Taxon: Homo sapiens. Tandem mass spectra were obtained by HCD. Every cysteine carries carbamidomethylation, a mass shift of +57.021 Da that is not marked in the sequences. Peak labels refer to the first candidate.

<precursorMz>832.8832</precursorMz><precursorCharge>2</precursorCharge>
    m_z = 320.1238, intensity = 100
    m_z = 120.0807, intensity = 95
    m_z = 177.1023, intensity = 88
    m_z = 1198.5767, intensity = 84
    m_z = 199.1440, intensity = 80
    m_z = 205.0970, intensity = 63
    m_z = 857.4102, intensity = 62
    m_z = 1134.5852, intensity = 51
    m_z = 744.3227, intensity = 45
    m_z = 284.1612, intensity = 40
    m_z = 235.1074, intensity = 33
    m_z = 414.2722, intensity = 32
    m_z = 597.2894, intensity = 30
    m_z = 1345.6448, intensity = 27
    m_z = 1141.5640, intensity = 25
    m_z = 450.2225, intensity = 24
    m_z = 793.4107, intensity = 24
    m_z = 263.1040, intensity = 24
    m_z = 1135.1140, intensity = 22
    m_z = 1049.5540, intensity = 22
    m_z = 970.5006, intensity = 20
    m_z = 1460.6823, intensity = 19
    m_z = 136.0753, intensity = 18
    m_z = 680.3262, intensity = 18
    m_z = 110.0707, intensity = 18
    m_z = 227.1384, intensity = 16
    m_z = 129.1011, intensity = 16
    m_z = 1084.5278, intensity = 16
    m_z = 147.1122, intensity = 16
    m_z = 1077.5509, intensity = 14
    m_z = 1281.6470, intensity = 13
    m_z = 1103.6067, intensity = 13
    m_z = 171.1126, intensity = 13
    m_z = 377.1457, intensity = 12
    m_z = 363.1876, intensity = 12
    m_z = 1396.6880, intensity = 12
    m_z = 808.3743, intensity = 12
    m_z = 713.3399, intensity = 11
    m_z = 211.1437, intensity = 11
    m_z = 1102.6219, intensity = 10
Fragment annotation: 147.1122 [y1]; 363.1876 [y3]; 450.2225 [y4]; 597.2894 [y5]; 744.3227 [y6]; 857.4102 [y7]; 970.5006 [y8]; 1084.5278 [y9]; 1141.5640 [y10]; 1198.5767 [y11]; 1345.6448 [y12]; 1460.6823 [y13]; 205.0970 [b2]; 320.1238 [b3]; 808.3743 [b8]; 129.1011 [y1-H2O]; 680.3262 [y6-CH4SO]; 793.4107 [y7-CH4SO]; 1077.5509 [y10-CH4SO]; 1134.5852 [y11-CH4SO]; 1281.6470 [y12-CH4SO]; 177.1023 [a2]; 235.1074 [internal-FS]; 263.1040 [internal-FD]; 377.1457 [internal-DFGG]; 120.0807 [imm(F)]
Leading candidate: GFDFGGNIIM[+15.9949]FSTDK (99%)
Modifications: oxidation on M10; Molecular formula: C75H109N17O24S; Precursor neutral mass: 1663.752 Da